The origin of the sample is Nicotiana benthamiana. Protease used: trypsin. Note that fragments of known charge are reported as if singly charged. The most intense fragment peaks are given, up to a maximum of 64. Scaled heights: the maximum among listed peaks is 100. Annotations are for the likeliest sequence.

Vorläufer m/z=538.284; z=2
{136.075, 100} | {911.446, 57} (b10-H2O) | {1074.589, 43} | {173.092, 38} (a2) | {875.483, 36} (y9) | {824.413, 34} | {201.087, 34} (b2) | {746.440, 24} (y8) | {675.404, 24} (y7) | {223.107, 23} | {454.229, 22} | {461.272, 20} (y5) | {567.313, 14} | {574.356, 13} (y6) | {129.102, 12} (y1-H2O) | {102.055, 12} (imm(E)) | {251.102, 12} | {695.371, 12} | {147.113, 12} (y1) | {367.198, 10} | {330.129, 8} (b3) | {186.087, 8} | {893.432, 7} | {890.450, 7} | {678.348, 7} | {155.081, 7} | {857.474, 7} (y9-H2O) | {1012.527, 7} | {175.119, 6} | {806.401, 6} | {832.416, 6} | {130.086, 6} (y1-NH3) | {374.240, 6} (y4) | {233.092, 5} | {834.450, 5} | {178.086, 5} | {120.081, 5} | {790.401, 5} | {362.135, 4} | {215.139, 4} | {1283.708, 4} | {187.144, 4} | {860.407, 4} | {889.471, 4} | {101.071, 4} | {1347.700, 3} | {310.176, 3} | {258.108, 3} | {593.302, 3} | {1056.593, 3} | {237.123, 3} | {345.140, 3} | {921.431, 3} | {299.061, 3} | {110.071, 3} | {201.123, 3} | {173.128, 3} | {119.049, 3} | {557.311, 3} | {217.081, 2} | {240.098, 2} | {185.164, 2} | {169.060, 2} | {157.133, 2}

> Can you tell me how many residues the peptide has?
11 amino acid residues.

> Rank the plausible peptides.
AEEATISGGLK
Posterior probability: 0.99

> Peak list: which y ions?
y1, y4, y5, y6, y7, y8 and y9.